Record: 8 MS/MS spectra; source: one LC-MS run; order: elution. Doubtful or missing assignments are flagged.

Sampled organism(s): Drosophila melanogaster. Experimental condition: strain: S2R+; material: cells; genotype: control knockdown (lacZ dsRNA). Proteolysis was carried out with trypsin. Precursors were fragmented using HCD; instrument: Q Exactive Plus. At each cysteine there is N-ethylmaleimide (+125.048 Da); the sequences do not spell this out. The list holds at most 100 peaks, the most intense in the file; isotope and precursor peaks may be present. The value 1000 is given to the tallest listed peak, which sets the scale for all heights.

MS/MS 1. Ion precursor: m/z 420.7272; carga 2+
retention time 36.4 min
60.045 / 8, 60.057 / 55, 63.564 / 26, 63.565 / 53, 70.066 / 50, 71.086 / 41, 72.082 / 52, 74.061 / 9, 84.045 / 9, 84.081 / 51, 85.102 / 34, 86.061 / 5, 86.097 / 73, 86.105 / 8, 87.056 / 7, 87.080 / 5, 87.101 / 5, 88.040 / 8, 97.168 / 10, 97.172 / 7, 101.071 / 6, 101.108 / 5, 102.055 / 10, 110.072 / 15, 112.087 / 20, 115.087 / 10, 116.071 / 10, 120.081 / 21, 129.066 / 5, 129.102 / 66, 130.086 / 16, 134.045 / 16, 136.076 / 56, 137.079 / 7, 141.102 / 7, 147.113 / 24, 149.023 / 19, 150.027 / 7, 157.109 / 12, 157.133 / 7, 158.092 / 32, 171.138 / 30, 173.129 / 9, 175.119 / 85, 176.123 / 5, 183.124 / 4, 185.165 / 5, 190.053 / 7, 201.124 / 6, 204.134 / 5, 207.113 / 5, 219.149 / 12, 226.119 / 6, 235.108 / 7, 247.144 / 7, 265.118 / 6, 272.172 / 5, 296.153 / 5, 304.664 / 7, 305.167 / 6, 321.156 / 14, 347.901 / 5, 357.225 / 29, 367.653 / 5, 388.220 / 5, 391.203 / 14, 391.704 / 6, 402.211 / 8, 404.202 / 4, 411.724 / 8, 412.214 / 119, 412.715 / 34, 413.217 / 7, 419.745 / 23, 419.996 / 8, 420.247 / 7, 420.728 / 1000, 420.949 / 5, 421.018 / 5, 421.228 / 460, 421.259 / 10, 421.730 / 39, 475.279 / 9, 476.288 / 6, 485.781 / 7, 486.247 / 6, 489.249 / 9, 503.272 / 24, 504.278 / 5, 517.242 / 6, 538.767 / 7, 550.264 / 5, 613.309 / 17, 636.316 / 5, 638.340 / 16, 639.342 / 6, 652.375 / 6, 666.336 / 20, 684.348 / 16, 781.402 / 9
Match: RAGFAYR [0.55]; or anything else [0.45]
Ions assigned: y1 175.119, y5 613.309, y6 684.348, b5 503.272, b6 666.336, y1-H2O 157.109, y1-NH3 158.092, y2-NH3 321.156, b5-NH3 486.247, a5 475.279, a6 638.340, parent-H2O++ 411.724, parent-NH3++ 412.214, parent++ 420.728, imm. R-NH3 112.087, imm. F 120.081, imm. Y 136.076, imm. Y M+1 137.079, y1 M+1 176.123, parent-NH3++ M+1 412.715, parent-NH3++ M+2 413.217, parent++ M+1 421.228, parent++ M+2 421.730, b5 M+1 504.278, a6 M+1 639.342

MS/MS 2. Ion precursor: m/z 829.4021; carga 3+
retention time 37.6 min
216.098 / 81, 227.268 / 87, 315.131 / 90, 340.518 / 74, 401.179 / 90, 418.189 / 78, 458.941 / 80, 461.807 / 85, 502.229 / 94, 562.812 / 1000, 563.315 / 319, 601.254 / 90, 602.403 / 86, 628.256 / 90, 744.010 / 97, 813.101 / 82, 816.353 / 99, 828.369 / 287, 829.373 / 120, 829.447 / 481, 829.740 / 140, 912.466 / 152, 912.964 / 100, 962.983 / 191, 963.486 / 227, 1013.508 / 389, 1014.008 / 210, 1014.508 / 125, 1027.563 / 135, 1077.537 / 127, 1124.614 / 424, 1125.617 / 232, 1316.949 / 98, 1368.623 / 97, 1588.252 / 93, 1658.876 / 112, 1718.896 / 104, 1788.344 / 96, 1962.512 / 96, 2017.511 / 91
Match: SGTSQTTGNQGTGANPPANTAAAQKR [0.60]; or anything else [0.40]
Ions assigned: y10 1027.563, y11 1124.614, y11++ 562.812, y19++ 912.466, y20++ 962.983, y21++ 1013.508, y22++ 1077.537, b4-H2O 315.131, b9-H2O 816.353, int(SQ) 216.098, int(TGNQ) 401.179, y11++ M+1 563.315, y19++ M+1 912.964, y20++ M+1 963.486, y21++ M+1 1014.008, y21++ M+2 1014.508, y11 M+1 1125.617

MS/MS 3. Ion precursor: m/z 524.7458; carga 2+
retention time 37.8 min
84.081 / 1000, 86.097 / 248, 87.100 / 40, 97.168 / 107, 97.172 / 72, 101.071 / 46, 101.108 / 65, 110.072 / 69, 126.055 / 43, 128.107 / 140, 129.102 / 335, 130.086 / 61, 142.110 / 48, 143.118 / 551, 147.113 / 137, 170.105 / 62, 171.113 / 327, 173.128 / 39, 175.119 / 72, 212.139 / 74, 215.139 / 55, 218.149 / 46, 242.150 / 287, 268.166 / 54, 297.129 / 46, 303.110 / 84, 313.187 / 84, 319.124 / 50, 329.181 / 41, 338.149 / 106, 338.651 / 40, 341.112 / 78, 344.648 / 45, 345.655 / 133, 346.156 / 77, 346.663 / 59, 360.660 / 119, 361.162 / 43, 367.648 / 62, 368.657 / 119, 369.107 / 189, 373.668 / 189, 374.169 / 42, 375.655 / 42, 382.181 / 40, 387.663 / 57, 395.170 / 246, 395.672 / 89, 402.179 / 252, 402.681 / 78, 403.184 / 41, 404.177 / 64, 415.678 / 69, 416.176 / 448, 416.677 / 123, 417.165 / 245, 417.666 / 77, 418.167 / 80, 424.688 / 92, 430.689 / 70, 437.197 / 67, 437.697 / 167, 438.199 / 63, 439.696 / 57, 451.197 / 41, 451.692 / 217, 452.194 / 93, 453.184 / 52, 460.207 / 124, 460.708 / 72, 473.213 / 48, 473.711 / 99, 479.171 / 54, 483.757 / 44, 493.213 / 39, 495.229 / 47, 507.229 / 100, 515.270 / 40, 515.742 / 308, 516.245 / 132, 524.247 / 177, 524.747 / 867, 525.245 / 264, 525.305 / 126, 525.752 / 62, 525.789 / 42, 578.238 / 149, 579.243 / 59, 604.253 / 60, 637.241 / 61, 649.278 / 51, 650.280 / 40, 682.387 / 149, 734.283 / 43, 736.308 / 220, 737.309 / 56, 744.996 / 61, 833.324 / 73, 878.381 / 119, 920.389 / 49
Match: unassigned

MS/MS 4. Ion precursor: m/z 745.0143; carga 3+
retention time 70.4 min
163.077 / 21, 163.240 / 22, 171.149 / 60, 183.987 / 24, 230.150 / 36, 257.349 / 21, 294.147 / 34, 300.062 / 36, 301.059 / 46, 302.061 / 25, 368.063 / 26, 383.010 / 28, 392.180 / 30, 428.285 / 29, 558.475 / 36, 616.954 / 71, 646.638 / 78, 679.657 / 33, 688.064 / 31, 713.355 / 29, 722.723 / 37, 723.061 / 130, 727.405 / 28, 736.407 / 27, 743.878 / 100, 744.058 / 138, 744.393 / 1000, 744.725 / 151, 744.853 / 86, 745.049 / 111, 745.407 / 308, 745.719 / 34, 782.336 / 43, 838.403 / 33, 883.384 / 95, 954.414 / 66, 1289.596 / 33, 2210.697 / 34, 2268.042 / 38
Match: TKVVTDGFSSEQATSNSAEM(ox)K [0.90]
Ions assigned: y2 294.147, y7 782.336, y8 883.384, y9 954.414, b2 230.150, b4 428.285

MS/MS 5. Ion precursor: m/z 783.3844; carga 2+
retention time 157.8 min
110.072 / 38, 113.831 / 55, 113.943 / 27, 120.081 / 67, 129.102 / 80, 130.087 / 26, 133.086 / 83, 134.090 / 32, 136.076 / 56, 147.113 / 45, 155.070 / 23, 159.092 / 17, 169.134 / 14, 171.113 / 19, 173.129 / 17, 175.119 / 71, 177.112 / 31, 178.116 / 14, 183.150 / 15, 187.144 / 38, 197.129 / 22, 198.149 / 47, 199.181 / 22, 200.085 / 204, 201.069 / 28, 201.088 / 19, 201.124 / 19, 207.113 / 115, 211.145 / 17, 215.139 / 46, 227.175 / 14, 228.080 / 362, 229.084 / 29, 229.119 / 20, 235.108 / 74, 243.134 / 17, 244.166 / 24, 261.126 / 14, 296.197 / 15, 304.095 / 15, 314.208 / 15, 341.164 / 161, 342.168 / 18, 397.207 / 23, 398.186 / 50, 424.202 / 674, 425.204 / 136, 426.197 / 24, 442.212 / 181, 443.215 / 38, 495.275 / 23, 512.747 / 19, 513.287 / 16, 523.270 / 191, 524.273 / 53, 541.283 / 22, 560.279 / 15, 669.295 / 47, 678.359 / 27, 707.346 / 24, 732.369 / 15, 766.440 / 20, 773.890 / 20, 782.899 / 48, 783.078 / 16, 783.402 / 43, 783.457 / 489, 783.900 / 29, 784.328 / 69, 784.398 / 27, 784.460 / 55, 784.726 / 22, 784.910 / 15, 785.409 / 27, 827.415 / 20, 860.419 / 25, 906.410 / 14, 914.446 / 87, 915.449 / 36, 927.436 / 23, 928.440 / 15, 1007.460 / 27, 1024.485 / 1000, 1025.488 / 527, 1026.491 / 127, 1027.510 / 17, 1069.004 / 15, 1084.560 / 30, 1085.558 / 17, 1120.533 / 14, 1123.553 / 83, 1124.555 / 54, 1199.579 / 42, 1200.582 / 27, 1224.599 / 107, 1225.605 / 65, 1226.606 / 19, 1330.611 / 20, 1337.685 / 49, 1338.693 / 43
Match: not identified

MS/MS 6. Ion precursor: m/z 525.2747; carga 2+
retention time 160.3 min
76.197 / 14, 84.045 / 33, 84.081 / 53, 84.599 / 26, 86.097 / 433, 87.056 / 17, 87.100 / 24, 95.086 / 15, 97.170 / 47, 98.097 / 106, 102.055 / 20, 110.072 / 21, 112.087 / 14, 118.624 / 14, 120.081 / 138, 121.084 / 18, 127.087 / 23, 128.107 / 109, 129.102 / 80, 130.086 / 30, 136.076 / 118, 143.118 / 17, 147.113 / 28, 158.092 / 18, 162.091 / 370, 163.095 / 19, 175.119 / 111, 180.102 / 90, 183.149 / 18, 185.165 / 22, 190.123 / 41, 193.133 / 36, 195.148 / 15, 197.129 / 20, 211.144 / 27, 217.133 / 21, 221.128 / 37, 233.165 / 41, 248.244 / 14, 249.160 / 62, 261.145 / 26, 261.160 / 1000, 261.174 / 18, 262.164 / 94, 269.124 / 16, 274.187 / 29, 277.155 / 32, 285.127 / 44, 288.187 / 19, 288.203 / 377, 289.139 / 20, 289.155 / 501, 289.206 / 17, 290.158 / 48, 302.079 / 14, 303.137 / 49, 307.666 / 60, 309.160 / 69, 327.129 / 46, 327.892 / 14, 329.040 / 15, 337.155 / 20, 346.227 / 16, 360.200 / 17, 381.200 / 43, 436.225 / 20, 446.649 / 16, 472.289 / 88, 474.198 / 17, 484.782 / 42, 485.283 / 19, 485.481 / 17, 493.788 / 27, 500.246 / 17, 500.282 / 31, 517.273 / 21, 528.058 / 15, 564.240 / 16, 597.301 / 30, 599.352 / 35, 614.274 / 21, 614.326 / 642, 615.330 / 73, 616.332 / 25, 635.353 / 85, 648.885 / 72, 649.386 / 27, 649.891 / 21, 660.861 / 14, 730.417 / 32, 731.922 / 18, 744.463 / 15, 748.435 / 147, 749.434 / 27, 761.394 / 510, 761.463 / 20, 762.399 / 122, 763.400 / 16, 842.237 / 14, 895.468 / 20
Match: no peptide assigned

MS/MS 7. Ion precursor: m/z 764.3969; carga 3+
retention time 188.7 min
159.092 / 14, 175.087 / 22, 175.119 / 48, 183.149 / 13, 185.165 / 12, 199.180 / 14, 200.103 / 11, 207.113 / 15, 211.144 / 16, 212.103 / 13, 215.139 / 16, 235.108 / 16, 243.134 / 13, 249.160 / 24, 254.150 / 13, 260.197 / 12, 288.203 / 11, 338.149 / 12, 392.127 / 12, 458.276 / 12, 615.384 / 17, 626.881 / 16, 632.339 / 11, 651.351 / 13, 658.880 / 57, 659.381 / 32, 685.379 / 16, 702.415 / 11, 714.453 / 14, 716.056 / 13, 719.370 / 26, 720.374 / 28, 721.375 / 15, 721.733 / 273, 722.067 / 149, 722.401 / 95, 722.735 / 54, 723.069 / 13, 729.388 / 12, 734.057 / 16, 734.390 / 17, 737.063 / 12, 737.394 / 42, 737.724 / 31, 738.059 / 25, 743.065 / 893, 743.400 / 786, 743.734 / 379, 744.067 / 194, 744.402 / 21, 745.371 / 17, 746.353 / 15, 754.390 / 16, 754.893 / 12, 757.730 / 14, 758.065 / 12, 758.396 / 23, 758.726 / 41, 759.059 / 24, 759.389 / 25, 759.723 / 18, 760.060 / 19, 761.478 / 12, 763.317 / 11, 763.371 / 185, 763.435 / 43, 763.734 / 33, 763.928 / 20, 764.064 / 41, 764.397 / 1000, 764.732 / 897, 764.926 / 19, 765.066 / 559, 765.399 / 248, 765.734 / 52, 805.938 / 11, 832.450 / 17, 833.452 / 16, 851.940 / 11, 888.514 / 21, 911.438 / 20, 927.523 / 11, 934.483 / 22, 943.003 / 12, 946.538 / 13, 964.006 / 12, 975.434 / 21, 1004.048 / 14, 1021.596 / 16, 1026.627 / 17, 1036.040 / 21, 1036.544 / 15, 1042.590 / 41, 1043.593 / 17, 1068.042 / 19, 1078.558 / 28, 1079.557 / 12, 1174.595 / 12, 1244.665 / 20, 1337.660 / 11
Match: RWPSSVM(ox)DLLRPTFPGM(ox)LR [0.85]; or anything else [0.15]
Ions assigned: y1 175.119, y2 288.203, y8 934.483, y11++ 658.880, y18++ 1068.042, b8 975.434, b14++ 851.940, y11-CH4SO++ 626.881, y18-CH4SO++ 1036.040, b8-CH4SO 911.438, b12-NH3++ 719.370, parent-CH4SO+++ 743.065, parent-H2O+++ 758.396, parent-NH3+++ 758.726, parent+++ 764.397, imm. W 159.092, y11++ M+1 659.381, parent-CH4SO+++ M+1 743.400, parent-CH4SO+++ M+2 743.734, parent-CH4SO+++ M+3 744.067, parent-NH3+++ M+1 759.059, parent-NH3+++ M+2 759.389, parent-NH3+++ M+3 759.723, parent+++ M+1 764.732, parent+++ M+2 765.066, parent+++ M+3 765.399, y18-CH4SO++ M+1 1036.544

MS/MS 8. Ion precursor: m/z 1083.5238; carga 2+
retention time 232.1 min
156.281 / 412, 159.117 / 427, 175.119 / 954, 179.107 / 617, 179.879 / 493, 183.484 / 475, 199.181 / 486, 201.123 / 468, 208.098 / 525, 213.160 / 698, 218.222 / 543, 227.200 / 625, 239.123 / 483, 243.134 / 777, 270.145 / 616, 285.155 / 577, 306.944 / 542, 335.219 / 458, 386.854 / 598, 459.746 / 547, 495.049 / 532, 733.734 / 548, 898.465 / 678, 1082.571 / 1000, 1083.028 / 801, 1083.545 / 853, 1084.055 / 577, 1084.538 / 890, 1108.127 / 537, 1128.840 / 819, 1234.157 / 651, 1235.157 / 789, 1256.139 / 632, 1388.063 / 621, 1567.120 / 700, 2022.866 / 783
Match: no peptide assigned